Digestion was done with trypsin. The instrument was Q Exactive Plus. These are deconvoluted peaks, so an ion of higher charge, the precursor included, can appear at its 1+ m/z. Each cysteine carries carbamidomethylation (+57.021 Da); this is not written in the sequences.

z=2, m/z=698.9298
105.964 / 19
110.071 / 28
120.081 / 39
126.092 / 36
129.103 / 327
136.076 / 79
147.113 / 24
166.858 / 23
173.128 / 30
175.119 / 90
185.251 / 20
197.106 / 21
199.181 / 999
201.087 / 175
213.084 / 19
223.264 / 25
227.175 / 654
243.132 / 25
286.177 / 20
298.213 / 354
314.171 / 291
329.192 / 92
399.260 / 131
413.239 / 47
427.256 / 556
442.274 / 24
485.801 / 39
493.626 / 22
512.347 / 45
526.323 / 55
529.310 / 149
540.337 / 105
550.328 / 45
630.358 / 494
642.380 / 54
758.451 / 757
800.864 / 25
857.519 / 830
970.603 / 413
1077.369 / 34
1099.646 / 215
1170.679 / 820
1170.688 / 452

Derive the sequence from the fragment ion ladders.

The precursor sits at m/z 698.9298 with charge 2+, so the neutral mass is 1395.845 Da.

Reading the y ions from the C-terminus, with water plus a proton (19.018) as the start:
y1 175.119: +156.101 = R
y3 329.192: +154.073 = a gap consistent with G + P
y4 442.274: +113.082 = L/I
y5 529.310: +87.036 = S
y6 630.358: +101.048 = T
y7 758.451: +128.093 = K
y8 857.519: +99.068 = V
y9 970.603: +113.084 = L/I
y10 1099.646: +129.043 = E
y11 1170.688: +71.042 = A
Final y -> MH+: 226.16 = perhaps L/I + L/I

b-ion series, N-terminus onward, starting at 1.007 (a proton):
b2 227.175: +226.168 = perhaps L/I + L/I
b3 298.213: +71.038 = A
b4 427.256: +129.043 = E
b5 540.337: +113.081 = L/I

From these steps alone: [gap 226.168]AELVKTSL[gap 154.073]R. Each L may be isoleucine.

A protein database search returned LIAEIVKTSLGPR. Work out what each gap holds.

Gap 226.168 -> LI (226.168)
Gap 154.073 -> GP (154.074)
Peptide mass: 1395.845 Da (calculated).

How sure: 99%
Fragment annotation:
- 175.119: y1 +R
- 329.192: y3 +GP
- 442.274: y4 +L
- 529.310: y5 +S
- 630.358: y6 +T
- 758.451: y7 +K
- 857.519: y8 +V
- 970.603: y9 +I
- 485.801: y9++
- 1099.646: y10 +E
- 550.328: y10++
- 1170.688: y11 +A
- 642.380: y12++ +I
- 227.175: b2 +LI
- 298.213: b3 +A
- 427.256: b4 +E
- 540.337: b5 +I
- 526.323: b10-NH3++
- 199.181: a2
- 399.260: a4
- 512.347: a5
- 201.087: internal-AE
- 243.132: internal-EI
- 314.171: internal-IAE
- 413.239: internal-AEIV